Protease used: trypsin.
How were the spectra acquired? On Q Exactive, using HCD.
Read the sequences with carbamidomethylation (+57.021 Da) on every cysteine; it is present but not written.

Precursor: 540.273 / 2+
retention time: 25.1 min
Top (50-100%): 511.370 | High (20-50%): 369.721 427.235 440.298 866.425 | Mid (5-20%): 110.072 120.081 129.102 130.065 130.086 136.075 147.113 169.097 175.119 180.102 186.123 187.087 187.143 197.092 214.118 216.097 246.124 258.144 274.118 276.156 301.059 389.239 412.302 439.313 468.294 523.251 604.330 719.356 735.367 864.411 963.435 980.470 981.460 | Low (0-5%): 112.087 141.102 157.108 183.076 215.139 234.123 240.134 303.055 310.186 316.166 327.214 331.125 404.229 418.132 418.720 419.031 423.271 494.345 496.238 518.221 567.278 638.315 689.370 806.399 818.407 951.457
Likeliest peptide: VNFDSQLEK, 0.99
Intensity explained: 26%; Backbone bonds with an ion: 7 of 8; Precursor neutral mass: 1078.531 Da
Matched peaks: F immonium 120.081 | y1-H2O 129.102 | y1-NH3 130.086 | y1 147.113 | a2 186.123 | b2-NH3 197.092 | b2 214.118 | y2-H2O 258.144 | y2 276.156 | int. DSQ 331.125 | y3 389.239 | y5 604.330 | y6 719.356 | y7 866.425 | y8-NH3 963.435 | y8 980.470